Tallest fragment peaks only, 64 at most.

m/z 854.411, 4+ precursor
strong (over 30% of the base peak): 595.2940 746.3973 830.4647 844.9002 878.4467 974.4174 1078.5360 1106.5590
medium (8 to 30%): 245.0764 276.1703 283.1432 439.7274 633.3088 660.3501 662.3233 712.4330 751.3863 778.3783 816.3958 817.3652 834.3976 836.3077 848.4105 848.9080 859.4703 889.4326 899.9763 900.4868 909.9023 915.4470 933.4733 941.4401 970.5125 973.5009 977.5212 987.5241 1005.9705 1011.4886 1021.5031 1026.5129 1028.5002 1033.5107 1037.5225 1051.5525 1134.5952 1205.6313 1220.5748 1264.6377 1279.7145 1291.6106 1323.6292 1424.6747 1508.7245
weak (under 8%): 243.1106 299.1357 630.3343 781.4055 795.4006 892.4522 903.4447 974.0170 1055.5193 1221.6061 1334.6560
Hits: {"SLGNVN(deam)FTVSAEALESQELC(cam)GTEVPSVPEHGR": "45%", "SLGN(deam)VNFTVSAEALESQELC(cam)GTEVPSVPEHGR": "45%"}
Taxon: Homo sapiens
Labelled peaks for the first candidate: y(5) 595.2940, y(7) 781.4055, y(8) 878.4467, y(8)^2+ 439.7274, y(9) 977.5212, y(10) 1106.5590, y(12) 1264.6377, y(13) 1424.6747, y(17)^2+ 941.4401, y(18)^2+ 1005.9705, b(8) 834.3976, b(9) 933.4733, b(12) 1220.5748, b(13) 1291.6106, b(8)-H2O 816.3958, b(8)-NH3 817.3652, b(9)-H2O 915.4470

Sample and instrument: The sample derives from Homo sapiens. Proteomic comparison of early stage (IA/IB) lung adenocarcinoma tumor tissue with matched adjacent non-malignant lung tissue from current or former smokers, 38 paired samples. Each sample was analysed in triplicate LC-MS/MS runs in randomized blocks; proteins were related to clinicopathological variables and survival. The sample: material: lung tissue; clinical group: adjacent non-malignant lung tissue; method: nanoLC-MS/MS, Q Exactive Plus, data-dependent, label-free. Digestion enzyme: trypsin. Ion dissociation was performed by HCD.